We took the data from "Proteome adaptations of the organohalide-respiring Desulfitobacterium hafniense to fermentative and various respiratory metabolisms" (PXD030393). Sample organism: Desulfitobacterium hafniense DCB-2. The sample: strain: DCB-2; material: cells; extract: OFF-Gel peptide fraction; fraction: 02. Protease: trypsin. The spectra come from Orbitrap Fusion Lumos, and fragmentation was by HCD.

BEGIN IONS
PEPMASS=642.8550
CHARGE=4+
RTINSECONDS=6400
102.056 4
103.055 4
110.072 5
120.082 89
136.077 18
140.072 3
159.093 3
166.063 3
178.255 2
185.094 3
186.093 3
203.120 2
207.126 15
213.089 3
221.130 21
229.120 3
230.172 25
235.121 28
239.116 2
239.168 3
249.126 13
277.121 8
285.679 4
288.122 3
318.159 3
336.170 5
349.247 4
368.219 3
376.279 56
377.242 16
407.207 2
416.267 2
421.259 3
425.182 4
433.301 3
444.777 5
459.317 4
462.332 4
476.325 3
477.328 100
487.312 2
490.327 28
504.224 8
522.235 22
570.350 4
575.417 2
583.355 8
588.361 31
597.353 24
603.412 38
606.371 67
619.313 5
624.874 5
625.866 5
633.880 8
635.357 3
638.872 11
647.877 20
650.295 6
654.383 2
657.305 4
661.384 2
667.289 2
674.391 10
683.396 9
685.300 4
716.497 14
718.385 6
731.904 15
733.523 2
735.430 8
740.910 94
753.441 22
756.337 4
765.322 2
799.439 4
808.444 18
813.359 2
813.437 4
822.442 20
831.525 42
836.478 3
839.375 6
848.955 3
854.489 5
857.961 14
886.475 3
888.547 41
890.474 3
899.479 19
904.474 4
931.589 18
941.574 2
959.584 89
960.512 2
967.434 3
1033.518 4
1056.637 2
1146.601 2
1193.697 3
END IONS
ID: [+229.1629]-FILLDGAPHTADYATFETK[+229.1629]
Reliability: firm
Not ruled out: nothing close
Mods: a TMT 6/10/11-plex tag on the N-terminus and a TMT 6/10/11-plex tag on K19
Formula: C114[13C]8H184N24[15N]2O34
Calculated mass: 2567.3677 Da
Matched intensity: 87%
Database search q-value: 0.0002
Protein match: Basic membrane lipoprotein (Dhaf_2259, B8FSS9)
Location: 130-148
Protein's organism: Desulfitobacterium hafniense
Order not shown by the fragments: none
Labelled peaks:
mz,ion
376.279,y1 +K[+229.1629]
477.328,y2 +T
239.168,y2^2+
606.371,y3 +E
753.441,y4 +F
854.489,y5 +T
377.242,b1 +[+229.1629]-F
490.327,b2 +I
603.412,b3 +L
716.497,b4 +L
831.525,b5 +D
888.547,b6 +G
959.584,b7 +A
1056.637,b8 +P
1193.697,b9 +H
597.353,b9^2+
647.877,b10^2+ +T
683.396,b11^2+ +A
740.910,b12^2+ +D
822.442,b13^2+ +Y
857.961,b14^2+ +A
459.317,y2-18
588.361,y3-18
735.430,y4-18
368.219,y4-18^2+
836.478,y5-18
941.574,b7-18
638.872,b10-18^2+
674.391,b11-18^2+
731.904,b12-18^2+
813.437,b13-18^2+
848.955,b14-18^2+
899.479,b15-18^2+
349.247,a1
462.332,a2
575.417,a3
931.589,a7
207.126,internal PH-28
221.130,internal TF-28
229.120,internal LD
235.121,internal PH
239.116,internal HT
249.126,internal TF
277.121,internal FE
288.122,internal TAD
318.159,internal PHT-18
336.170,internal PHT
407.207,internal APHT
425.182,internal HTAD
522.235,internal PHTAD
685.300,internal PHTADY
102.056,E immonium
110.072,H immonium
120.082,F immonium
136.077,Y immonium
230.172,whole tag